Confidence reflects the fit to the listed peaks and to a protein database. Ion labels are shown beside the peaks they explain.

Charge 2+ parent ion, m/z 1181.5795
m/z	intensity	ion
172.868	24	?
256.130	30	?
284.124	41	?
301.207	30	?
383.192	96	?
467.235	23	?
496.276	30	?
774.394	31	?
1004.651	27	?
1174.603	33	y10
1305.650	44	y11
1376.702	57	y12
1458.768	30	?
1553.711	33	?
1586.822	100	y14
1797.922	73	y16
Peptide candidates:
1. EGYTNPNPIAMALMDDILLDR 0.90
Mods: none
Precursor mass error: +4.2 ppm
Bonds covered: 5 of 20
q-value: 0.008
Source protein: TonB-dependent receptor, plug (PBR_0363, D8DY14)
Location: 432-452
Protein's organism: Segatella baroniae
Observed mass: 2361.144 Da

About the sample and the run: Biological source: Segatella baroniae B14. Protein extraction, SDS-PAGE, in-gel tryptic digest, STAGE tips; nano-LC (C18, 110 min gradient) on Q Exactive HF-X, label-free quantification with MaxQuant. Experimental condition: strain: B14; material: cells; medium: M2-B. Digested with trypsin. Fragmentation mode: HCD.